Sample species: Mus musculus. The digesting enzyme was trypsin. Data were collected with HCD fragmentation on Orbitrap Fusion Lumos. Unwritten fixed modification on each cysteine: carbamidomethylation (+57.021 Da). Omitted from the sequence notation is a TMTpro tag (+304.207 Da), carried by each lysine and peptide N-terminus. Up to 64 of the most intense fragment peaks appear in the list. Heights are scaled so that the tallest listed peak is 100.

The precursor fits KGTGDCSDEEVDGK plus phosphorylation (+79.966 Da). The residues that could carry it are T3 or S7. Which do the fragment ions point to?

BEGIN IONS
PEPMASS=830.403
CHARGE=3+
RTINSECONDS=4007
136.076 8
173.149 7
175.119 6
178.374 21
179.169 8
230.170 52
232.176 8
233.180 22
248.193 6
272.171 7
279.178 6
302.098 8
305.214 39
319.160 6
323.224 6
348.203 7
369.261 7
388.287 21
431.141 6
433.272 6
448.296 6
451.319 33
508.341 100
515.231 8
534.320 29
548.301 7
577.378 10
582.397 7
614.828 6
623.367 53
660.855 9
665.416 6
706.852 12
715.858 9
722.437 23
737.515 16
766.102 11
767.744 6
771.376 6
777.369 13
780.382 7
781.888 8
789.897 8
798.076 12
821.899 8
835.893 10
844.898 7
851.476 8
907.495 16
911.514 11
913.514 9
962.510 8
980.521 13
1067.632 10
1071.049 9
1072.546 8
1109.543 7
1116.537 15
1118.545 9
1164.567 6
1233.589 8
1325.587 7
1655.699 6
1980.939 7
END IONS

The modification sits at S7, so the peptide is KGTGDCS(+79.97)DEEVDGK. Agreement with b3(2+) at 448.296, b5(2+) at 534.320 and b5 at 1067.632 is found for S7 but not for T3.

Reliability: firm, 99%
Ions assigned:
- y2, 508.341
- y3, 623.367
- cleaved tag, 305.214
- y1, 451.319
- b5(2+), 534.320
- y4, 722.437
- b1, 737.515
- y6, 980.521
- b5, 1067.632
- y6-H2O, 962.510
- y5, 851.476
- b1(2+), 369.261
- y8-H3PO4, 1164.567
- b3(2+), 448.296